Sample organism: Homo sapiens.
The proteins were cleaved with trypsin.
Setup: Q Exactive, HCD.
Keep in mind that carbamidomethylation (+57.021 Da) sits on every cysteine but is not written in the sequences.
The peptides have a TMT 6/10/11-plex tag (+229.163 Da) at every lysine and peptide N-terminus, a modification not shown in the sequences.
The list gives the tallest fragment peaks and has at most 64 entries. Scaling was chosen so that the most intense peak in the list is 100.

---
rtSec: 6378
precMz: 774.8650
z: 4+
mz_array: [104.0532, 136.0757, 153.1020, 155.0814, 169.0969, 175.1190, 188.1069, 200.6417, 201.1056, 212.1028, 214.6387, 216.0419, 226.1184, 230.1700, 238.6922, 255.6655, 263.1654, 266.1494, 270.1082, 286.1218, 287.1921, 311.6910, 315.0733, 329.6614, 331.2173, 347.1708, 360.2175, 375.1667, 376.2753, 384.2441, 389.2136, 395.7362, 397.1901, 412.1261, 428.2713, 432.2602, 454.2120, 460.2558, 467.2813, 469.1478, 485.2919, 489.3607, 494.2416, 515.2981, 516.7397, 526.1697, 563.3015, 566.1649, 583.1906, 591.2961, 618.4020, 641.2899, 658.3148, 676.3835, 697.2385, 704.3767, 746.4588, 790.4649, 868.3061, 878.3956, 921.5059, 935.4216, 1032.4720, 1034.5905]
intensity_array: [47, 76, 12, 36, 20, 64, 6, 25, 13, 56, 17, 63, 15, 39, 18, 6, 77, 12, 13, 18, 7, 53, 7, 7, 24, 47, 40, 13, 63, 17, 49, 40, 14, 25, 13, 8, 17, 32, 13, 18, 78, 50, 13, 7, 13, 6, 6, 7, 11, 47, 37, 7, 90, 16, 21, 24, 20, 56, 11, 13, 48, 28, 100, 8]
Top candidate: TPPPPAMIPMGPAY[Phospho]NGYPGGYPGDVDR - possible, 50%; alternatively TPPPPAMIPMGPAYNGY[Phospho]PGGYPGDVDR - possible, 40%
Organism: Homo sapiens
Neutral mass: 3095.431 Da
Fragment matches, assuming the first: 175.1190 (y1), 389.2136 (y3), 658.3148 (y6), 329.6614 (y6++), 878.3956 (y8), 935.4216 (y9), 1032.4720 (y10), 516.7397 (y10++), 331.2173 (b1), 428.2713 (b2), 790.4649 (b6), 921.5059 (b7), 1034.5905 (b8), 641.2899 (y6-NH3), 212.1028 (int(PGG)), 226.1184 (int(GPA)), 266.1494 (int(PPA)), 270.1082 (int(PGD)), 286.1218 (int(PMG)), 375.1667 (int(GYPG)), 397.1901 (int(PPAM)), 412.1261 (int(PAY[Phospho])), 454.2120 (int(PMGPA)), 460.2558 (int(PPPPA)), 469.1478 (int(GPAY[Phospho])), 494.2416 (int(PPPAM)), 526.1697 (int(PAY[Phospho]N)), 583.1906 (int(PAY[Phospho]NG)), 591.2961 (int(PPPPAM)), 697.2385 (int(PMGPAY[Phospho])), 104.0532 (immonium M), 136.0757 (immonium Y), 216.0419 (immonium Y(ph)), 230.1700 (whole tag)